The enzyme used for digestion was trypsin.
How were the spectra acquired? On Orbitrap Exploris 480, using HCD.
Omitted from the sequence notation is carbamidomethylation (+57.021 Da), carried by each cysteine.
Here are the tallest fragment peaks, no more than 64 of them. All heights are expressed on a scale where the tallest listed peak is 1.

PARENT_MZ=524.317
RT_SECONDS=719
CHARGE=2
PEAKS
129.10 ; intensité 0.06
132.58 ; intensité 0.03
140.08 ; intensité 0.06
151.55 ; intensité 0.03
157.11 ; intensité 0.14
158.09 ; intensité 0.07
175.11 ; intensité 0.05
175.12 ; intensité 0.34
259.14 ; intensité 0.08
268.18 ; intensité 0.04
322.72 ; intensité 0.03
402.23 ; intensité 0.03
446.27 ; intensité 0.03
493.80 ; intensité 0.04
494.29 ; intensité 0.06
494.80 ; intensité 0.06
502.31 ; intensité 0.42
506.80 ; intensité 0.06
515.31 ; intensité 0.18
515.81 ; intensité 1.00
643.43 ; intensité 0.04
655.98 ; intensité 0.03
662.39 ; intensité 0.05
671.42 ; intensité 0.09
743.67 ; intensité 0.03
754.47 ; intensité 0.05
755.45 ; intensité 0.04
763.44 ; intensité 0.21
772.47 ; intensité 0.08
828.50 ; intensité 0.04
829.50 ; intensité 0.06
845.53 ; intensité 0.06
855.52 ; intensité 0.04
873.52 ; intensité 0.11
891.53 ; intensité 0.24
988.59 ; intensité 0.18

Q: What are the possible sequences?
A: RKTATITTR 99%

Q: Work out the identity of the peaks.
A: y(1) at 175.12 | y(6) at 662.39 | y(7) at 763.44 | y(8) at 891.53 | y(8)^2 at 446.27 | b(6) at 671.42 | b(7) at 772.47 | b(8) at 873.52 | y(1)-H2O at 157.11 | y(1)-NH3 at 158.09 | y(2)-NH3 at 259.14 | b(2)-NH3 at 268.18 | b(7)-H2O at 754.47 | b(7)-NH3 at 755.45 | b(8)-H2O at 855.52 | a(6) at 643.43 | a(8) at 845.53 | parent-H2O^2 at 515.31 | parent-NH3^2 at 515.81

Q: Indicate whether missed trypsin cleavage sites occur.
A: 2 found, after R1 and K2.

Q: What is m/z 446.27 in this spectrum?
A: The identity of the m/z 446.27 peak is y(8)^2: the last 8 residues (KTATITTR), charge 2+.

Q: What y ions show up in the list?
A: y1, y6, y7 and y8.